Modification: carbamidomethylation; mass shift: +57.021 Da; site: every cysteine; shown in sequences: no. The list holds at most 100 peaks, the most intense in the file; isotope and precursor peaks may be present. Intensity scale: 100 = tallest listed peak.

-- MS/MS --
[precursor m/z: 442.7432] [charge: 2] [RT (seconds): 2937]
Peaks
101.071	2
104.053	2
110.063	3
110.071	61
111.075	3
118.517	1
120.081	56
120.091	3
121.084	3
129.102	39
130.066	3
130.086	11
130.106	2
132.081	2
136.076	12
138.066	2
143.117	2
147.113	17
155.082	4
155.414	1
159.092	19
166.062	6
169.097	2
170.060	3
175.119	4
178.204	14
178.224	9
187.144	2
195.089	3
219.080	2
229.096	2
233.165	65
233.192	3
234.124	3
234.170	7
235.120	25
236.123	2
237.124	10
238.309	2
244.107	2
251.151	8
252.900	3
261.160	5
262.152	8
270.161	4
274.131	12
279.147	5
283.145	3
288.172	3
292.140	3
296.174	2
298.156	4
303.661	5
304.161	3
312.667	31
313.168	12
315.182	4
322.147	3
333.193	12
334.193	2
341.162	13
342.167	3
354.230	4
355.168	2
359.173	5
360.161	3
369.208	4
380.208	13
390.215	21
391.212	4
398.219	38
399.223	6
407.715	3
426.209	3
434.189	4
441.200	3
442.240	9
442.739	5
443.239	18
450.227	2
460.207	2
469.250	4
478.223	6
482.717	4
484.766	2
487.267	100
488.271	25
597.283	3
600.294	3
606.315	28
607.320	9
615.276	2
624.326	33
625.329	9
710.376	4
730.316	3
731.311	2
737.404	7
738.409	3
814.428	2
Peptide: FIHPGWK
Estimated confidence: 99%
Modifications: none
Calculated monoisotopic mass: 883.4705 Da
Error: +1.6 ppm
Share of listed intensity explained: 71%
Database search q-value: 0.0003
Precursor neutral mass: 883.472 Da
Residues whose order the peaks leave open: none
Peak labels:
147.113  y1
333.193  y2
390.215  y3
487.267  y4
624.326  y5
312.667  y5^2
737.404  y6
369.208  y6^2
261.160  b2
398.219  b3
129.102  y1-H2O
130.086  y1-NH3
315.182  y2-H2O
380.208  b3-H2O
233.165  a2
442.739  parent^2
155.082  int. PG
235.120  int. HP
244.107  int. GW
251.151  int. IH
292.140  int. HPG
341.162  int. PGW
478.223  int. HPGW
110.071  imm. H
120.081  imm. F
159.092  imm. W
111.075  imm. H isotope
121.084  imm. F isotope
130.106  y1-H2O isotope
234.170  a2 isotope
236.123  int. HP isotope
313.168  y5^2 isotope
342.167  int. PGW isotope
399.223  b3 isotope
488.271  y4 isotope
625.329  y5 isotope
738.409  y6 isotope

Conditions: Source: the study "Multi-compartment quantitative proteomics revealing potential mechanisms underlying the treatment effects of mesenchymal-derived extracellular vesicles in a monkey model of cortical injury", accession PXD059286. Sample species: Macaca mulatta. The sample: material: depleted plasma; health: cortical injury of primary motor cortex; time: 14 days after injury (before second infusion). The protease here was trypsin. Precursors were fragmented using HCD; instrument: Orbitrap Fusion Lumos.